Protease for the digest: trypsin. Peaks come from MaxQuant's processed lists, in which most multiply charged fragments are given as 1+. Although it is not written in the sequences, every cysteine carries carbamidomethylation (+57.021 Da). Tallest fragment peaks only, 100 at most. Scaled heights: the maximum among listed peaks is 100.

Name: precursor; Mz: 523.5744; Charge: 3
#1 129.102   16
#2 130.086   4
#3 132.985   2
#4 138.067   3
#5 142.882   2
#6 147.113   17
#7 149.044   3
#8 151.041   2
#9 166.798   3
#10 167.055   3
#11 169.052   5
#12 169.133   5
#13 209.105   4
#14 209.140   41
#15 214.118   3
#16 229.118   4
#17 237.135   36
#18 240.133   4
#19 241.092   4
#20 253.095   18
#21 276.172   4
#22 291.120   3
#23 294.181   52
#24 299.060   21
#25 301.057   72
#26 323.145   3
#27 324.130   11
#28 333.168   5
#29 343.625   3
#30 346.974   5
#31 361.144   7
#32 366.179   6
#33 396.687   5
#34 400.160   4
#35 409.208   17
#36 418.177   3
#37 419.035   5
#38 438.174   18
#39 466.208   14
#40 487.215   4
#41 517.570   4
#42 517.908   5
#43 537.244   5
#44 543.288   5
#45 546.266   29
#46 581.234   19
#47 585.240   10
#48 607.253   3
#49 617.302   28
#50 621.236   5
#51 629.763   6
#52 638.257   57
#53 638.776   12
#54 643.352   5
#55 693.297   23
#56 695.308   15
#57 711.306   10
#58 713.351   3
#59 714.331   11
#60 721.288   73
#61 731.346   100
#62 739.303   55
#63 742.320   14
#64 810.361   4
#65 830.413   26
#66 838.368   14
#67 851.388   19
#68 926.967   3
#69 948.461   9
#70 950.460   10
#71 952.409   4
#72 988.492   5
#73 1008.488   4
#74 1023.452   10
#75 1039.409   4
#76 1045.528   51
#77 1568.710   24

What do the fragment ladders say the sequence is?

The neutral mass of the precursor (m/z 523.5744, 3+) is 1567.701 Da.

y series, read from the C-terminus, starting from water plus a proton (19.018):
y1 147.113: +128.095 = K
y2 294.181: +147.068 = F
y3 409.208: +115.027 = D
y4 546.266: +137.058 = H
y5 617.302: +71.036 = A
y6 731.346: +114.044 = N
y7 830.413: +99.067 = V
y9 988.492: +158.079 = a gap (could be A + S, or G + T, in either order)
Gap between the last y ion and the whole peptide (MH+): 580.22 = an unread stretch

b series (read from the N-terminus; start 1.007, a proton):
b2 237.135: +236.128 = a gap (could be H + V, in either order)
b4 466.208: +229.073 = a gap (could be D + N, in either order)
b5 581.234: +115.026 = D
b6 638.257: +57.023 = G
b7 739.303: +101.046 = T
b8 838.368: +99.065 = V
b9 952.409: +114.041 = N
b10 1023.452: +71.043 = A

From these steps alone: {236.128}{229.073}DGTVNAHDFK.

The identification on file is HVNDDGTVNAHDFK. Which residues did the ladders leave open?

HV weighs 236.127, for the gap of 236.128.
ND weighs 229.070, for the gap of 229.073.
The whole peptide comes to 1567.702 Da, against 1567.701 measured.

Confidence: 99%
Identified fragments: y6 at 731.346; b7-H2O at 721.288; b6 at 638.257; b7 at 739.303; y2 at 294.181; a2 at 209.140; b2 at 237.135; y4 at 546.266; y5 at 617.302; y7 at 830.413; precursor at 1568.710; b5 at 581.234; internal HD at 253.095; internal NAHD at 438.174; y1 at 147.113; y3 at 409.208; y1-H2O at 129.102; b4 at 466.208; b8 at 838.368; y6-NH3 at 714.331; internal AHD at 324.130; b10 at 1023.452; a7 at 711.306; b7-H2O++ at 361.144; b12-NH3++ at 629.763; y6++ at 366.179; b3-H2O at 333.168; y9 at 988.492; precursor-NH3+++ at 517.908; b6-NH3 at 621.236; precursor-H2O+++ at 517.570; internal HDF at 400.160; b9 at 952.409; y1-NH3 at 130.086; y2-H2O at 276.172; internal AH at 209.105; b5++ at 291.120; internal NAH at 323.145; internal VN at 214.118